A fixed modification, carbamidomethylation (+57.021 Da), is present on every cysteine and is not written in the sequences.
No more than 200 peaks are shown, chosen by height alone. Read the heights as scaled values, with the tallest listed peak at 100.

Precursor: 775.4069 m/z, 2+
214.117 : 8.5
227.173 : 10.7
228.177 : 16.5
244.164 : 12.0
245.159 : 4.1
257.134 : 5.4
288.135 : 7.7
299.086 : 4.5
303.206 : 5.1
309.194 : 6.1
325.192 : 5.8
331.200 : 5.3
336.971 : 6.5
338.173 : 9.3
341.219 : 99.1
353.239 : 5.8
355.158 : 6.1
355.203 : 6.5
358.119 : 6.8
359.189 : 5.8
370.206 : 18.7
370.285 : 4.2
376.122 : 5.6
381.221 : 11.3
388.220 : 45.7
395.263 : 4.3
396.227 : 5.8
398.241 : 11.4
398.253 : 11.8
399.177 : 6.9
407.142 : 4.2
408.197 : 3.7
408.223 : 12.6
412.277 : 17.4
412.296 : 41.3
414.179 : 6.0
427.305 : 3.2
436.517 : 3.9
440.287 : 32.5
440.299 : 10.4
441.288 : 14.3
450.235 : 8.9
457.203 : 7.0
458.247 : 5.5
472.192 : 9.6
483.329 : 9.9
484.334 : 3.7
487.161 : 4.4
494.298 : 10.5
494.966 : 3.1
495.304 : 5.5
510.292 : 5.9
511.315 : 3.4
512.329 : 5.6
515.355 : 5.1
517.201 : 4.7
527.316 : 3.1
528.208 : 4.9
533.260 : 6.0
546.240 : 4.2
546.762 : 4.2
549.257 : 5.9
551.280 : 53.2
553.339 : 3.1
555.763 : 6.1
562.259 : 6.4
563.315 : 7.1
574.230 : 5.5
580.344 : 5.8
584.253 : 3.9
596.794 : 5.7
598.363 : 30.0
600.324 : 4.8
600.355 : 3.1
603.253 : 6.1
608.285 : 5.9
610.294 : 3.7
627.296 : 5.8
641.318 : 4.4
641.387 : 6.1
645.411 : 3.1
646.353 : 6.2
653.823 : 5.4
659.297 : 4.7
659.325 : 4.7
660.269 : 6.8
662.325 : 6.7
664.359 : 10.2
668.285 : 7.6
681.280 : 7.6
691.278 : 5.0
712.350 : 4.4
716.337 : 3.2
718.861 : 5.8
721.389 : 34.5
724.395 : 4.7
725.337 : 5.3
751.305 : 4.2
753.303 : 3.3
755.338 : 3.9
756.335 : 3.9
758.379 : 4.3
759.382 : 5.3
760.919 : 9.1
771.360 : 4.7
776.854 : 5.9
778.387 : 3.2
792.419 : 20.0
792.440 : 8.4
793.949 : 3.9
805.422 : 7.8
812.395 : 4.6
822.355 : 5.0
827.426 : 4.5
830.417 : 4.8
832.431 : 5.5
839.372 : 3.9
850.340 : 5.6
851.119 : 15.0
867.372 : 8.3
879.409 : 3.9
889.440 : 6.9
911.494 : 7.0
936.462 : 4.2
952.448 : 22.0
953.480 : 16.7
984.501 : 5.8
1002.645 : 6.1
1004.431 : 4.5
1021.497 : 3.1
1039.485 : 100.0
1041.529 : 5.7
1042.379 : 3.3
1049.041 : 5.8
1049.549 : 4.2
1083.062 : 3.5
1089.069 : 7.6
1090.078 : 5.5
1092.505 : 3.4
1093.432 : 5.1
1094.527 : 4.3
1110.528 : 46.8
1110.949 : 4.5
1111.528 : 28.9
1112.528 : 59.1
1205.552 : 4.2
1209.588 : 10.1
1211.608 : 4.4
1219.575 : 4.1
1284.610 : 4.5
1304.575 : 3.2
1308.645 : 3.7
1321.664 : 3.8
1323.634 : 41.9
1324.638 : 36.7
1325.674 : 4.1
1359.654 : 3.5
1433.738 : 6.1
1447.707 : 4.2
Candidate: LINVASCAGLYGSPK (0.99)
Calculated monoisotopic mass: 1548.7970 Da
Intensity explained: 50%
Protein match: SDR family dehydrogenase, group 9 (CCNA_03061, A0A0H3CC91)
Observed mass: 1548.799 Da
Order taken from the database: P14-K15
Matched peaks: 244.164 -> y2, 331.200 -> y3, 388.220 -> y4, 551.280 -> y5, 664.359 -> y6, 721.389 -> y7, 792.419 -> y8, 952.448 -> y9, 1039.485 -> y10, 1110.528 -> y11, 555.763 -> y11^2, 1209.588 -> y12, 1323.634 -> y13, 662.325 -> y13^2, 718.861 -> y14^2, 227.173 -> b2, 341.219 -> b3, 440.287 -> b4, 511.315 -> b5, 598.363 -> b6, 758.379 -> b7, 370.206 -> y4-18, 533.260 -> y5-18, 646.353 -> y6-18, 1092.505 -> y11-18, 546.762 -> y11-18^2, 596.794 -> y12-17^2, 494.298 -> b5-17, 580.344 -> b6-18, 812.395 -> b8-17, 483.329 -> a5, 214.117 -> NV internal, 398.241 -> INVA internal, 441.288 -> b4+i, 484.334 -> a5+i, 495.304 -> b5-17+i, 1111.528 -> y11+i, 1324.638 -> y13+i

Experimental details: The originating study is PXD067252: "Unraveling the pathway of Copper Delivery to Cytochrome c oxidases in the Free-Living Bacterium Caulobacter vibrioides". Organism: Caulobacter vibrioides NA1000. The sample: strain: NA1000; material: whole cells. Proteins were digested with trypsin. What were the spectra measured on? timsTOF Pro.